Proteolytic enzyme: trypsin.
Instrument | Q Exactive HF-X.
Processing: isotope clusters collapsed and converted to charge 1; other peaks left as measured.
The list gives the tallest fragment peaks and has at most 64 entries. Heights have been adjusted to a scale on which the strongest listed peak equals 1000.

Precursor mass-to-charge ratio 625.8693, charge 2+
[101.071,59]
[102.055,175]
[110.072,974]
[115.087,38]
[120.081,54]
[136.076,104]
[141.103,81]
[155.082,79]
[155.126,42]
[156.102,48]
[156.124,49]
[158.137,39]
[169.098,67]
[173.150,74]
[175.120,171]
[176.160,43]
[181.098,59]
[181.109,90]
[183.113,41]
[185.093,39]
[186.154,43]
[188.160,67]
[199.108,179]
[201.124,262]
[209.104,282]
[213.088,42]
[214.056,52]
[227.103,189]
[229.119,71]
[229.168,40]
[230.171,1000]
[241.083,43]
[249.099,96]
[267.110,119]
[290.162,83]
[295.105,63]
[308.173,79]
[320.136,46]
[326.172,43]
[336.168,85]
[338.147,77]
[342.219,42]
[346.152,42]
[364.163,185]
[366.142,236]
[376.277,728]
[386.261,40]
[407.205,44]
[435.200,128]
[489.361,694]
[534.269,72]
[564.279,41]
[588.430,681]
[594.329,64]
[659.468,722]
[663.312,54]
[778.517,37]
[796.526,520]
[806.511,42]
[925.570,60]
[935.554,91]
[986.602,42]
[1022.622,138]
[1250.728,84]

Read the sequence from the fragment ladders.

The neutral mass of the precursor (m/z 625.8693, 2+) is 1249.724 Da.

y series | from C-terminus | start H2O + H+ (19.018):
y1 376.277: +357.259 = K(+229.16)
y2 489.361: +113.084 = L/I
y3 588.430: +99.069 = V
y4 659.468: +71.038 = A
y5 796.526: +137.058 = H
y6 925.570: +129.044 = E
y7 1022.622: +97.052 = P
The gap from the last y ion to the whole peptide (MH+) is 228.11, which corresponds to a gap that may be D + L/I, or E + V, or M + P (this step gives no order)

b ions read from the N-terminal end; the starting point is a proton (1.007):
b2 229.119: +228.112 = a gap that may be D + L/I, or E + V, or M + P (this step gives no order)
b3 326.172: +97.053 = P
b ion 663.312: +337.140 = residues not identified by this step
Subtracting water and the last b ion from MH+: 569.41 = residues not identified by this step

That gives <228.112>PEHAVLK[+229.1629]; these steps do not settle the rest. L = Leu or Ile.

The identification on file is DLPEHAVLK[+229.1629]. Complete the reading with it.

228.112: DL, 228.111 by calculation
Whole peptide: calculated 1249.723 Da, measured 1249.724.

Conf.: confident, 99%
Annotated peaks: 376.277 [y1], 489.361 [y2], 588.430 [y3], 659.468 [y4], 796.526 [y5], 925.570 [y6], 1022.622 [y7], 229.119 [b2], 326.172 [b3], 663.312 [b6], 201.124 [a2], 1250.728 [p], 181.109 [int. HA-CO], 199.108 [int. PE-CO], 209.104 [int. HA], 227.103 [int. PE], 249.099 [int. EH-H2O], 267.110 [int. EH], 308.173 [int. HAV], 320.136 [int. EHA-H2O], 338.147 [int. EHA], 346.152 [int. PEH-H2O], 364.163 [int. PEH], 435.200 [int. PEHA], 534.269 [int. PEHAV], 102.055 [E immonium], 110.072 [H immonium], 230.171 [cleaved tag]